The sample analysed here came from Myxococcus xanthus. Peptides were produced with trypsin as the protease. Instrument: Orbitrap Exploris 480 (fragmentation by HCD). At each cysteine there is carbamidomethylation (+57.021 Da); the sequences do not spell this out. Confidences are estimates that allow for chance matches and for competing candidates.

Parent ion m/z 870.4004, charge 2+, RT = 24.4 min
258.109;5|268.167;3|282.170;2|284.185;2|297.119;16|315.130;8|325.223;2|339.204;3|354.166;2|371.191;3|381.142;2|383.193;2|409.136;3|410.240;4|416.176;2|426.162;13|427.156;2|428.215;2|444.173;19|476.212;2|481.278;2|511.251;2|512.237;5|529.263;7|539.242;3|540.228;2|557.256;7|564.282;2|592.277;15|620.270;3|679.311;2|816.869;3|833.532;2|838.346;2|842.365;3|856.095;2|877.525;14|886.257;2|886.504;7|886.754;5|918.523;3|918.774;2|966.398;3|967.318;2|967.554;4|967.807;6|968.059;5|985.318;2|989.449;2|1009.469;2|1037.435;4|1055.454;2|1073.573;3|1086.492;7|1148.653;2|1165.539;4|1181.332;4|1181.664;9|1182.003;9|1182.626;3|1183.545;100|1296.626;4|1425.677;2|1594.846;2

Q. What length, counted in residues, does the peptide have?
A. Number of residues: 15.

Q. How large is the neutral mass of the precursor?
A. Result 1738.786 Da; calc: (m/z − 1.00728) × 2.

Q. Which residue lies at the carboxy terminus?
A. Lysine, i.e. K.

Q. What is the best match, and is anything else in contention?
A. EGQEIPPFYDSMQAK
Confidence: 0.99

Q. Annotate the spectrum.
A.
y5	564.28
y6	679.31
y7	842.37
y8	989.45
y9	1086.49
y10	1183.55
y10++	592.28
y11	1296.63
y12	1425.68
b3	315.13
b4	444.17
b5	557.26
y10-H2O	1165.54
b3-H2O	297.12
b4-H2O	426.16
b5-H2O	539.24
b5-NH3	540.23
a4	416.18
a5	529.26
int QE	258.11
int QEI	371.19
int GQEI	428.22
int PPFYD	620.27

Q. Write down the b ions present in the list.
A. b3, b4 and b5.